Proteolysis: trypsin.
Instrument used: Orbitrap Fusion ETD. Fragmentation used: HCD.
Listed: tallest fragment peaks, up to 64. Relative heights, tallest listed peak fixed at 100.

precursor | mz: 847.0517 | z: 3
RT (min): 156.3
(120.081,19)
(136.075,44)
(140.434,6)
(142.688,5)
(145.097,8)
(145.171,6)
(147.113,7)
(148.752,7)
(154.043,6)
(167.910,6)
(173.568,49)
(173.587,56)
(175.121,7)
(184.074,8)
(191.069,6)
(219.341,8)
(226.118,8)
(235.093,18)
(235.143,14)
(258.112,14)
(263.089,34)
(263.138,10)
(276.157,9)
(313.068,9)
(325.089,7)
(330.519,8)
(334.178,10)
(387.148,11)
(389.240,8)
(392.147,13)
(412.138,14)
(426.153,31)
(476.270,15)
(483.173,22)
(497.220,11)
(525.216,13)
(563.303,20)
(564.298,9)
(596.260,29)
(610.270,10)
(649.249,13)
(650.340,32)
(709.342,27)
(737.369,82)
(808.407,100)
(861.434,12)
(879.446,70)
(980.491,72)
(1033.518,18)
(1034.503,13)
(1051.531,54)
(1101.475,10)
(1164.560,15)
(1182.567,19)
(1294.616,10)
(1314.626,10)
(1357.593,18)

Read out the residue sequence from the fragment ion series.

With m/z 847.0517 and charge 3+, the precursor has a neutral mass of 2538.133 Da.

The y ions, taken from the C-terminus, build up from water plus a proton (19.018):
y1 147.113: +128.095 = K
y2 276.157: +129.044 = E
y3 389.240: +113.083 = L/I
y4 476.270: +87.030 = S
y5 563.303: +87.033 = S
y6 650.340: +87.037 = S
y7 737.369: +87.029 = S
y8 808.407: +71.038 = A
y9 879.446: +71.039 = A
y10 980.491: +101.045 = T
y11 1051.531: +71.040 = A
y12 1182.567: +131.036 = M
The last y ion falls 1356.57 short of MH+, which corresponds to residues not identified by this step

Reading from the N-terminal end, the b series starts at a proton (1.007):
b2 263.089: +262.082 = perhaps C(+45.99) + L/I, or D + F, or D + M(+15.99), or M + M (order unknown)
b3 426.153: +163.064 = Y
b4 525.216: +99.063 = V
b5 596.260: +71.044 = A
b6 709.342: +113.082 = L/I
b ion 1357.593: +648.251 = residues not identified by this step

Sequence with mass gaps: <gap 262.082>YVAL<gap 648.251>MATAASSSSLEK. Mass does not tell L from I, so L stands for either.

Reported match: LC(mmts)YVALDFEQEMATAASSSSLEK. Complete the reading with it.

262.082: LC(mmts), 262.081 by calculation
648.251: DFEQE, 648.239 by calculation
The whole peptide comes to 2538.133 Da, against 2538.133 measured.

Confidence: almost certain, 99%
Peak labels:
- 120.081: imm F
- 136.075: imm Y
- 147.113: y(1)+
- 235.093: a(2)+
- 235.143: internal-YV-CO
- 258.112: internal-EQ
- 263.089: b(2)+
- 263.138: internal-YV
- 276.157: y(2)+
- 313.068: internal-C(mmts)Y
- 334.178: internal-YVA
- 389.240: y(3)+
- 392.147: internal-DFE
- 412.138: internal-C(mmts)YV
- 426.153: b(3)+
- 476.270: y(4)+
- 483.173: internal-C(mmts)YVA
- 525.216: b(4)+
- 563.303: y(5)+
- 596.260: b(5)+
- 650.340: y(6)+
- 709.342: b(6)+
- 737.369: y(7)+
- 808.407: y(8)+
- 861.434: y(9)-H2O+
- 879.446: y(9)+
- 980.491: y(10)+
- 1033.518: y(11)-H2O+
- 1034.503: y(11)-NH3+
- 1051.531: y(11)+
- 1164.560: y(12)-H2O+
- 1182.567: y(12)+
- 1357.593: b(11)+